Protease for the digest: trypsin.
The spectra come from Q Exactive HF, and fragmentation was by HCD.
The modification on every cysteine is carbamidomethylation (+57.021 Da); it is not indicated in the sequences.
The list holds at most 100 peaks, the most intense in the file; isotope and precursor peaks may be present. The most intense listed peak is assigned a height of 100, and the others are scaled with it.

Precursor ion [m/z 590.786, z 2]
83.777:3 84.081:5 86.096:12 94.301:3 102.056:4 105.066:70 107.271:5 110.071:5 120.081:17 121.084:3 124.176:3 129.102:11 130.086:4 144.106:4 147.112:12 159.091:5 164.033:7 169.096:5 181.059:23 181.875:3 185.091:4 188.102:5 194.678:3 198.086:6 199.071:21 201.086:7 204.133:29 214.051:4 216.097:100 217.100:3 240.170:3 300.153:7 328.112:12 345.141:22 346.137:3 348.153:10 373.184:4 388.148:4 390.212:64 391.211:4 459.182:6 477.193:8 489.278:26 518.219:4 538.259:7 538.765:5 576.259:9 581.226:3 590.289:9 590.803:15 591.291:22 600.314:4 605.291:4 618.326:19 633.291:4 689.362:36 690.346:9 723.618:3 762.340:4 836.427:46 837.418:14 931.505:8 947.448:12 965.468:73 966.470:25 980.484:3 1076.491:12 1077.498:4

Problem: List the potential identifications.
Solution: SQEFAEVWGK (confidence 99%)

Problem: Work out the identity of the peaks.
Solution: 84.081 = immonium K-NH3; 102.056 = immonium E; 120.081 = immonium F; 121.084 = immonium F M+1; 129.102 = y1-H2O; 130.086 = y1-NH3; 147.112 = y1; 159.091 = immonium W; 188.102 = a2; 198.086 = b2-H2O; 199.071 = b2-NH3; 201.086 = internal AE; 204.133 = y2; 216.097 = b2; 217.100 = b2 M+1; 300.153 = internal AEV; 328.112 = b3-NH3; 345.141 = b3; 348.153 = internal EFA; 373.184 = y3-NH3; 390.212 = y3; 391.211 = y3 M+1; 477.193 = internal EFAE; 489.278 = y4; 538.259 = y9-H2O++; 538.765 = y9-H2O++ M+1; 600.314 = y5-H2O; 618.326 = y5; 689.362 = y6; 836.427 = y7; 965.468 = y8; 966.470 = y8 M+1; 1076.491 = y9-NH3; 1077.498 = y9-NH3 M+1

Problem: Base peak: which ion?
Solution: At m/z 216.097 the ion is b2, which denotes the first 2 residues (SQ), charge 1+.

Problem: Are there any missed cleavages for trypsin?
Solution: Zero.

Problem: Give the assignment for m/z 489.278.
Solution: The peak at m/z 489.278 comes from y4, that is, the last 4 residues (VWGK), charge 1+.

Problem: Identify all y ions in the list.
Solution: y1, y2, y3, y4, y5, y6, y7 and y8.